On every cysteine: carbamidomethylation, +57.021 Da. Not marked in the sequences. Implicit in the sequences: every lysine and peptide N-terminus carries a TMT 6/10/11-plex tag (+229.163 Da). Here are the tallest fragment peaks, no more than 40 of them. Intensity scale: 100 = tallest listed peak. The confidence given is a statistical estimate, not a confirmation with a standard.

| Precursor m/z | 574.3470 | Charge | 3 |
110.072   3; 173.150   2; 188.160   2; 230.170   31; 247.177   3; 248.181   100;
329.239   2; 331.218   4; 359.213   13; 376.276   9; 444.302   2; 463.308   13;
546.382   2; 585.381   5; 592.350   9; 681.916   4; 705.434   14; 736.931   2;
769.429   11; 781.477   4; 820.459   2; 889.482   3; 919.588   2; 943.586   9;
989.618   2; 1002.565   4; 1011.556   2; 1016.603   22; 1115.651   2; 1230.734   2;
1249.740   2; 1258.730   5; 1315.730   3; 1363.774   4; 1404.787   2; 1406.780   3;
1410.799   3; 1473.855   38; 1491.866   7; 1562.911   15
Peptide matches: {"ELLDKHIK with a calcium ion in place of two protons (+37.947 Da); the site is not settled": "possible"}
Annotated peaks: imm H 110.072 | intact tag 230.170 | a1 331.218 | b1 359.213 | y1 376.276 | a2 444.302 | b3 585.381 | y7^2 681.916 | y6 1249.740

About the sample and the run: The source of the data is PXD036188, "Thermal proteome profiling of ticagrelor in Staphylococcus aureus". Origin (species): Staphylococcus aureus. The sample: tmt mix: ticagrelor doses and temperatures (2D thermal proteome profiling). The digesting enzyme was trypsin. Measured on Q Exactive.